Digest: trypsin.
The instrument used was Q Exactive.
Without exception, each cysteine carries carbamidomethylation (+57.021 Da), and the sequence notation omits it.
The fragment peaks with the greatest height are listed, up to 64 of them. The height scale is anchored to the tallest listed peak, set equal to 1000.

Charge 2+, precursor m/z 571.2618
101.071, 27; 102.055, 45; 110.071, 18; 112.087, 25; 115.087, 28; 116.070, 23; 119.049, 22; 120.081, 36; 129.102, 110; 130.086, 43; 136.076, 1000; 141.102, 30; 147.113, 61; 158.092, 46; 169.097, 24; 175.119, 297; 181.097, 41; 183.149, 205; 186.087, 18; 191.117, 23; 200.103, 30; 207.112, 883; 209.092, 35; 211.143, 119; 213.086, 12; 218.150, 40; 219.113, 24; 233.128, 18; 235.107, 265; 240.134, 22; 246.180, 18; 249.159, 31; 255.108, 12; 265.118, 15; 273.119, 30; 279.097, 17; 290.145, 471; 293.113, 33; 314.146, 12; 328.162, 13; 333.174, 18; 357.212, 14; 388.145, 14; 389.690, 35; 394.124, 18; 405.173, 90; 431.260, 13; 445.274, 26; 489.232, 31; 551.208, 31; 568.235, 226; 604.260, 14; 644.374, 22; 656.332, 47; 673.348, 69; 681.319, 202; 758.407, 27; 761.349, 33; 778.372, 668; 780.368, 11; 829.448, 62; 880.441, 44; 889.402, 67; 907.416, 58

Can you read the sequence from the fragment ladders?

Given a precursor m/z of 571.2618 and a charge of 2+, the neutral mass equals 1140.509 Da.

y series read C-terminus first; origin at water plus a proton (19.018):
y1 175.119: +156.101 = R
y2 290.145: +115.026 = D
y3 405.173: +115.028 = D
y4 568.235: +163.062 = Y
y5 681.319: +113.084 = L/I
y6 778.372: +97.053 = P
y7 907.416: +129.044 = E
The last y ion falls 234.10 short of MH+, which corresponds to tentatively A + Y, or F + S, or H + P, order unknown

So far the sequence reads [234.10]EPLYDDR, with masses in place of the unread parts. L stands for leucine or isoleucine, which have the same mass.

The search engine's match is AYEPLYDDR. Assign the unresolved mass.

234.10 Da is AY, whose residues add up to 234.100.
Its calculated mass is 1140.509 Da, and the precursor gives 1140.509.

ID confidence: 0.99
Interpreted peaks: 102.055: E immonium | 112.087: R-NH3 immonium | 136.076: Y immonium | 158.092: y1-NH3 | 175.119: y1 | 183.149: internal PL-CO | 207.112: a2 | 211.143: internal PL | 235.107: b2 | 265.118: internal YE-CO | 273.119: y2-NH3 | 279.097: internal YD | 290.145: y2 | 293.113: internal YE | 388.145: y3-NH3 | 389.690: y6++ | 394.124: internal YDD | 405.173: y3 | 489.232: internal PLYD | 551.208: y4-NH3 | 568.235: y4 | 604.260: internal PLYDD | 681.319: y5 | 761.349: y6-NH3 | 778.372: y6 | 889.402: y7-H2O | 907.416: y7
Apparently also in the isolation window: SKETLNPLANAQAQVK (3+), giving 147.113: y1 | 246.180: y2 | 445.274: y4 | 644.374: y6 | 673.348: b6 | 829.448: y8